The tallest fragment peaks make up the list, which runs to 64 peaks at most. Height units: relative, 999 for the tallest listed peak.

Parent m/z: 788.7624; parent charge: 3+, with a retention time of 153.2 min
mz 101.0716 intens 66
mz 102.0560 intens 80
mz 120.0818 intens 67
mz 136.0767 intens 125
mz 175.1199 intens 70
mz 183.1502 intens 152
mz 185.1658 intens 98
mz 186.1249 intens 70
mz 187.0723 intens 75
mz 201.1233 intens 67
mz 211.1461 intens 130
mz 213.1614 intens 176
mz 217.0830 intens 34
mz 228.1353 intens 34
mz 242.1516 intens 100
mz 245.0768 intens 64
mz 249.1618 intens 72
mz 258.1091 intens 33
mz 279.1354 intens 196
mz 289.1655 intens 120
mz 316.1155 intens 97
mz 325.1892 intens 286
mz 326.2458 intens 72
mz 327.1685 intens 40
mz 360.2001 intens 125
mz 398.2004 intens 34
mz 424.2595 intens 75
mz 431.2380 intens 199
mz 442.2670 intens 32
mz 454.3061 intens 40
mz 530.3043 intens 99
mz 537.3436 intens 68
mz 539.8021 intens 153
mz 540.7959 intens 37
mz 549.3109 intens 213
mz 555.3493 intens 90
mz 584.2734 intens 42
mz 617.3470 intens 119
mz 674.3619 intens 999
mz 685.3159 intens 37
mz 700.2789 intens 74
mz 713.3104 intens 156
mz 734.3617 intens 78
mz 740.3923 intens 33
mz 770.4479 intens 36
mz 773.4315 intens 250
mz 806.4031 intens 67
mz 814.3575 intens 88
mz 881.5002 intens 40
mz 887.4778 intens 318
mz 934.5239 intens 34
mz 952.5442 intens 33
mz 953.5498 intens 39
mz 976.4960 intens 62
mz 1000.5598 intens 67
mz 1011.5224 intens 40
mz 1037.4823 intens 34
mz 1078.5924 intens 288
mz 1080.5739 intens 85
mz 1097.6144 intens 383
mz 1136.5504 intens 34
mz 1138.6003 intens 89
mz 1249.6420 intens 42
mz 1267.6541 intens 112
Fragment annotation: imm(Q) = 101.0716; imm(E) = 102.0560; y1 = 175.1199; int PL-CO = 183.1502; a2 = 185.1658; int GE = 187.0723; int PL = 211.1461; b2 = 213.1614; int LN = 228.1353; int LQ = 242.1516; int AGE = 258.1091; y3 = 289.1655; int GEE = 316.1155; int PLN = 325.1892; b3 = 326.2458; int QTP = 327.1685; y4 = 360.2001; int PLNV = 424.2595; y5 = 431.2380; b4 = 454.3061; y6 = 530.3043; b5-H2O = 537.3436; y12-NH3^2 = 540.7959; y12^2 = 549.3109; b5 = 555.3493; int PTQAGE = 584.2734; y7 = 617.3470; y8 = 674.3619; y9 = 773.4315; y17^2 = 806.4031; b8 = 881.5002; y10 = 887.4778; b9 = 952.5442; b9 M+1 = 953.5498; y11 = 1000.5598; y12-NH3 = 1080.5739; y12 = 1097.6144; b11 = 1138.6003; b12-H2O = 1249.6420; b12 = 1267.6541
Call: VLLQTPTQAGEEPLNVGSVAAGGR - 99%
Elemental formula: C101H170N30O35 | Monoisotopic mass: 2363.2445 Da | Share of listed intensity explained: 73% | Backbone bonds with an ion: 19 of 23 | From protein: Histidine--tRNA ligase, mitochondrial (HARS2, P49590) | Residues whose order the peaks leave open: V1-L2, P6-T7, G10-E11

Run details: This one is from Homo sapiens. Conditions of this sample: method: Q Exactive, LC-MS/MS. The spectra were recorded with HCD fragmentation.